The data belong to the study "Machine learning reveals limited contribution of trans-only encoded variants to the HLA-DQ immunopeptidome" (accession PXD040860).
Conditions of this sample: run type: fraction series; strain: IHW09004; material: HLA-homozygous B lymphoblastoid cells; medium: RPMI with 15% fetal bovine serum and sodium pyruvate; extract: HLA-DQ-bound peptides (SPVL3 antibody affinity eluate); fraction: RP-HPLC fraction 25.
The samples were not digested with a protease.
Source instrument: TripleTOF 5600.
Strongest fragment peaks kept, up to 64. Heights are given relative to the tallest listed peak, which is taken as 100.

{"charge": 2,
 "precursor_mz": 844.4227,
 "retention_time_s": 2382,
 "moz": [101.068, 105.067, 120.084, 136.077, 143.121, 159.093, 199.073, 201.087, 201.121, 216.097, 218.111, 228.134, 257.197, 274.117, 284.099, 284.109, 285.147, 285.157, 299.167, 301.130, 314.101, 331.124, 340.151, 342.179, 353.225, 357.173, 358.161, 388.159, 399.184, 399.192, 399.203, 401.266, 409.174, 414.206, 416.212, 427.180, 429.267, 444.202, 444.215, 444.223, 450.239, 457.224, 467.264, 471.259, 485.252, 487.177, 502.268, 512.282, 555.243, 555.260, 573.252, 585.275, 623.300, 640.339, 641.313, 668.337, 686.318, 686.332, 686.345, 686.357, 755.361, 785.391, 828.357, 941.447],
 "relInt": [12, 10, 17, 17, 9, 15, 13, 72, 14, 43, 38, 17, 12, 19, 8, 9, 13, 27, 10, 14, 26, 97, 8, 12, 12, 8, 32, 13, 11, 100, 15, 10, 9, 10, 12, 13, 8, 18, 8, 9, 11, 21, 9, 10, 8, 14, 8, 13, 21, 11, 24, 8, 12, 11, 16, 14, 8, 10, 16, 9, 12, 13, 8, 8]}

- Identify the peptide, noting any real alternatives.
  {"SQDLELSWNLNGLQA": 0.99}

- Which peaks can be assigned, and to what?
  101.068 Q immonium, 159.093 W immonium, 199.073 b2-17, 201.087 y2-17, 216.097 b2, 218.111 y2, 285.157 internal LNG, 299.167 internal GLQ, 314.101 b3-17, 331.124 b3, 340.151 internal DLE-18, 342.179 internal NLN, 357.173 internal QDL, 358.161 internal DLE, 388.159 internal SWN, 399.203 internal NLNG, 414.206 internal WNL, 416.212 a4, 427.180 b4-17, 444.215 b4, 502.268 y5, 555.243 b5-18, 573.252 b5, 668.337 b6-18, 686.332 b6, 755.361 b7-18, 941.447 b8-18